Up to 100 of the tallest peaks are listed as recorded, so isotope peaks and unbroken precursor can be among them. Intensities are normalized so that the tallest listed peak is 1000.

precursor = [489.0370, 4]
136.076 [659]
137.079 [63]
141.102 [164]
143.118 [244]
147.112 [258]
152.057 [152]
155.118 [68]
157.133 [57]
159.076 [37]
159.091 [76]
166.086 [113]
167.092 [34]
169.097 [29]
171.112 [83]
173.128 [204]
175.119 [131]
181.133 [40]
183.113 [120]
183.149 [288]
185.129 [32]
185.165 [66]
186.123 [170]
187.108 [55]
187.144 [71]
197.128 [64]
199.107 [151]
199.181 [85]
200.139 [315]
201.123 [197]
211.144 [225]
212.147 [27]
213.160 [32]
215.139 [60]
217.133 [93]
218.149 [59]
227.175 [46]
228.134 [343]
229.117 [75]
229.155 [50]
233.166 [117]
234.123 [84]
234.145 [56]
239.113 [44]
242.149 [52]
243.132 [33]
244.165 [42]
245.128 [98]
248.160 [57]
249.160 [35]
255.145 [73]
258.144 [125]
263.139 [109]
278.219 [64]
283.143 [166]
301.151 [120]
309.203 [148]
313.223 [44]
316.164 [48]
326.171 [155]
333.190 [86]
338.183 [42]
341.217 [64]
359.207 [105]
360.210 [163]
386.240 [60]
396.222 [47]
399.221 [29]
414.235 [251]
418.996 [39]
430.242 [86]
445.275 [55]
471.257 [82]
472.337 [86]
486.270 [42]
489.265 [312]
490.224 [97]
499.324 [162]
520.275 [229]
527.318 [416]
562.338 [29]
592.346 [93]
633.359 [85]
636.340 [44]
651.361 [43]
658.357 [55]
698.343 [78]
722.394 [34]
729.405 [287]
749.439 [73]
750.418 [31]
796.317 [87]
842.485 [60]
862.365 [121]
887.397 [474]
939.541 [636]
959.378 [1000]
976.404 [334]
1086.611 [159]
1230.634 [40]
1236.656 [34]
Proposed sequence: KGDIILGGLFPIHFGVAAK
How sure: firm, 98%
PTMs: none | Calculated mass: 1952.1248 Da | Precursor mass error: -3.0 ppm | Matched intensity: 33% | Backbone bonds with an ion: 12 of 18 | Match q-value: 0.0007 | Protein's organism: Mus musculus | Neutral mass: 1952.119 Da
Marked peaks: 939.541 y9, 527.318 b5, 228.134 LGG internal, 200.139 y2-H2O, 729.405 y7, 147.112 y1, 414.235 b4, 201.123 y2-NH3, 186.123 b2, 283.143 b3-H2O, 499.324 a5, 1086.611 y10, 199.107 b4-NH3++, 301.151 b3, 592.346 y6, 341.217 ILGG internal, 386.240 a4, 842.485 y8, 218.149 y2, 445.275 y5, 242.149 VAA internal, 396.222 b4-H2O, 651.361 PIHFGV internal, 399.221 GDII internal, 169.097 b2-NH3

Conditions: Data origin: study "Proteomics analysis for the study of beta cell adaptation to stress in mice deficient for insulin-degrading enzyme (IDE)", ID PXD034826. Origin (species): Mus musculus. Sample conditions: strain: NOD; material: pancreatic islets. enzyme=trypsin. Mass spectrometer: timsTOF. The software merged each recognised isotope cluster into one peak at charge 1.